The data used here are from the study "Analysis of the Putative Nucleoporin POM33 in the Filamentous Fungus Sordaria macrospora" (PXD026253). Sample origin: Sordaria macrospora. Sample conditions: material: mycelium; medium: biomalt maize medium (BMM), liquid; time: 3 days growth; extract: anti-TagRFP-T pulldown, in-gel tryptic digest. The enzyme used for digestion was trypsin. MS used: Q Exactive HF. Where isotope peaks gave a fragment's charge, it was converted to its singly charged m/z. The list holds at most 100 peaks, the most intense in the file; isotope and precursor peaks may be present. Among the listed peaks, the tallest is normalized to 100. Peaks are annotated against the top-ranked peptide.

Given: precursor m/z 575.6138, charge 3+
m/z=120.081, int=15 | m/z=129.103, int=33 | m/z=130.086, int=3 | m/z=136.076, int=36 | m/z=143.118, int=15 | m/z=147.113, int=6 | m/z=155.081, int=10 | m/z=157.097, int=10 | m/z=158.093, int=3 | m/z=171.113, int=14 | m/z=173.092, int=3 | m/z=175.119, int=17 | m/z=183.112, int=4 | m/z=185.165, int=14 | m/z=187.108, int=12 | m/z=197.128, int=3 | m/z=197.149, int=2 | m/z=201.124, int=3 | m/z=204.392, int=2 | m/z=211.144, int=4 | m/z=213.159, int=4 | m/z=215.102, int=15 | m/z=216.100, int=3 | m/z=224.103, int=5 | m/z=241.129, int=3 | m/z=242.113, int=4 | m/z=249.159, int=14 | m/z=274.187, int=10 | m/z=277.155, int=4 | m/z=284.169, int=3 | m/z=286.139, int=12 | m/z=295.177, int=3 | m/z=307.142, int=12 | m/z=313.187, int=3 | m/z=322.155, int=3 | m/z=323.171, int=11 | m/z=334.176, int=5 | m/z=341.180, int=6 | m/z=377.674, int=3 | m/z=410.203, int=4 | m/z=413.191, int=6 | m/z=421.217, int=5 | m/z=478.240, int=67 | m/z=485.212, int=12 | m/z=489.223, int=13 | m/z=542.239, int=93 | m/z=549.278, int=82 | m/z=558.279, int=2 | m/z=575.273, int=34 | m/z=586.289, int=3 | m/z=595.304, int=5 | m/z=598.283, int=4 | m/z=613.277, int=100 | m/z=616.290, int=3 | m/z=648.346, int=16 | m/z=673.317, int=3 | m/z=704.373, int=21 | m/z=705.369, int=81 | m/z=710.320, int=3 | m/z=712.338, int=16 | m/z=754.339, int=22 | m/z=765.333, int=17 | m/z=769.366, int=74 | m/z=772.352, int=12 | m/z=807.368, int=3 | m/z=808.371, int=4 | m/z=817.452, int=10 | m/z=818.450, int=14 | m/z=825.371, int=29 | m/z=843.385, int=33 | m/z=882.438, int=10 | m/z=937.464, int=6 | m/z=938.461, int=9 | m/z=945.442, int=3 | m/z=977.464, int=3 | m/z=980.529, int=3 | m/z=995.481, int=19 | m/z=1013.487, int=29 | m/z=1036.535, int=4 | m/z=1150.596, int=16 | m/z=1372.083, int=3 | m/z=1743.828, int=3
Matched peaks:
129.103,internal GV-28
136.076,imm(Y)
143.118,internal LG-28
155.081,b2
157.097,internal GV
158.093,y1-17
171.113,internal LG
173.092,internal TA
175.119,y1
187.108,internal SV
224.103,b3-18
242.113,b3
307.142,y5^2
313.187,a4
322.155,y2
323.171,b4-18
341.180,b4
410.203,b5-18
421.217,y3-64
478.240,y4-64
485.212,y3
542.239,y4
549.278,y5-64
613.277,y5
648.346,y6-64
705.369,y7-64
712.338,y6
754.339,b9-18
769.366,y7
772.352,b9
818.450,y8-64
825.371,b10-18
843.385,b10
938.461,b11-18
995.481,b12-18
1013.487,b12
1036.535,y10-18
Leading candidate: GPSVSGGETALGVAGYM(+15.99)R
Conf.: high, 99%
Modified residues: oxidation on M17; Molecular formula: C72H117N21O26S; Monoisotopic mass: 1723.8199 Da; Precursor mass error: -0.2 ppm; Matched intensity: 75%; Measured neutral mass: 1723.820 Da